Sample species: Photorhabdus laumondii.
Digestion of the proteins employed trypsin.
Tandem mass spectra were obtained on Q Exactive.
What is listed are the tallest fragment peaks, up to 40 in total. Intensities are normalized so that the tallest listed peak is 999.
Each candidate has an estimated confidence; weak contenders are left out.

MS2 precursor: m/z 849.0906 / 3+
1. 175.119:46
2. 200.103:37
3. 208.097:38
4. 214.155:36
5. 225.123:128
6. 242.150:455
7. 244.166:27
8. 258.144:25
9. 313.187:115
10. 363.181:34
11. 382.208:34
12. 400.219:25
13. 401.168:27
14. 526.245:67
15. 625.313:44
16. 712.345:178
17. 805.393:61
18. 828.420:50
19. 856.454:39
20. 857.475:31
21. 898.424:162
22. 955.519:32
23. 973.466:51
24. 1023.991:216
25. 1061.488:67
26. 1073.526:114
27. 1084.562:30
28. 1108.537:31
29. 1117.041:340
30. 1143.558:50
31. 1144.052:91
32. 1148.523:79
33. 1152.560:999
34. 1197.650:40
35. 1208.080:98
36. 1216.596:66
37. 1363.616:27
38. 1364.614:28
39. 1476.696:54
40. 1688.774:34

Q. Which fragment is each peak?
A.
- y1, 175.12
- y3, 363.18
- y4, 526.25
- y5, 625.31
- y6, 712.35
- y7, 898.42
- y8, 1061.49
- y9, 1148.52
- y11, 1363.62
- y12, 1476.70
- y14, 1688.77
- y16^2+, 973.47
- y17^2+, 1023.99
- y18^2+, 1073.53
- y19^2+, 1117.04
- y20^2+, 1152.56
- y21^2+, 1216.60
- b2, 242.15
- b3, 313.19
- b4, 400.22
- y20-H2O^2+, 1143.56
- y20-NH3^2+, 1144.05
- y21-NH3^2+, 1208.08
- b2-NH3, 225.12
- b4-H2O, 382.21
- a2, 214.16
- internal QA, 200.10
- internal ASV, 258.14
- y11 isotope, 1364.61

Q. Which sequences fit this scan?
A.
1. IQASVTTRPDISQSYWSVYGMR (99%)

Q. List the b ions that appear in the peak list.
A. b2, b3 and b4.

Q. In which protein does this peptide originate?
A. ATP-dependent RNA helicase DeaD (deaD, A0A6L9JST2), residues 211 to 232.

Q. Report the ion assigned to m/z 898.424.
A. What appears at m/z 898.424 is y7, namely the last 7 residues (WSVYGMR), charge 1+.

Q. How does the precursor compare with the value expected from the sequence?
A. The mass error is +2.7 ppm, as the calculated m/z is 849.0883.